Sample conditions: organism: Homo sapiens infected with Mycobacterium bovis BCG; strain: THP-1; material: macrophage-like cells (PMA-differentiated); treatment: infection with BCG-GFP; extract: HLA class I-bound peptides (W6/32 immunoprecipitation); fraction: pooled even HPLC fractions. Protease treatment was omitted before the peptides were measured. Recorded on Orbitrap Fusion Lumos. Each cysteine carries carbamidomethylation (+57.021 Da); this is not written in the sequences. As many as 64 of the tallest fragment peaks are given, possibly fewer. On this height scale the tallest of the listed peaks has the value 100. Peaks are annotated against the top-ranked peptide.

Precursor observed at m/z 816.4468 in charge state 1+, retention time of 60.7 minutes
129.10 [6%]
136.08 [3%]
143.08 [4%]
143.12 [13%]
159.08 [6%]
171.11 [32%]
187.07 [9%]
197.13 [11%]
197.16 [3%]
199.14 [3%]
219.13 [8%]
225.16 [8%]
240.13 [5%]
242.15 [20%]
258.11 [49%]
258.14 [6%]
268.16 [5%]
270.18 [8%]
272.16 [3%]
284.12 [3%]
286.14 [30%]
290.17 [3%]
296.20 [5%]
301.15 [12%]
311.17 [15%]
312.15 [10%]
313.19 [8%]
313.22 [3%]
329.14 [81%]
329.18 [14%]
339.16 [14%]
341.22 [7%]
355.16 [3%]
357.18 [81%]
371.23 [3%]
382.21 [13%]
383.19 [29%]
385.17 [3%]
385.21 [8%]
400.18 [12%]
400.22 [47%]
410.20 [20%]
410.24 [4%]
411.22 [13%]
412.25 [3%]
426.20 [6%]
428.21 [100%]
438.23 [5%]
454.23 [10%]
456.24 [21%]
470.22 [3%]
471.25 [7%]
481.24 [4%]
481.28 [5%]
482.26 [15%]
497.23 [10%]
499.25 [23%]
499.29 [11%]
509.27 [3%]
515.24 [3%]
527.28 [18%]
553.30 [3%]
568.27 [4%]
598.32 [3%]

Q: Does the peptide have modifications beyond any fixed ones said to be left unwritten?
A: None.

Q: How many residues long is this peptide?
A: 9 residues long.

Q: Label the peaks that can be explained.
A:
ion	m/z
y2	219.13
y3	290.17
b2	171.11
b3	242.15
b4	357.18
b5	428.21
b6	527.28
b7	598.32
y3-H2O	272.16
y4-H2O	371.23
b4-H2O	339.16
b5-H2O	410.20
b6-H2O	509.27
a2	143.12
a4	329.18
a5	400.22
a6	499.29
internal-VAS-H2O	240.13
internal-AAD	258.11
internal-VAS	258.14
internal-DAV	286.14
internal-AADA	329.14

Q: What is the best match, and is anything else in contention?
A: VAADAVASL (confidence 0.98)

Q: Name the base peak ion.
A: At m/z 428.21 the ion is b5, which denotes the first 5 residues (VAADA), charge 1+.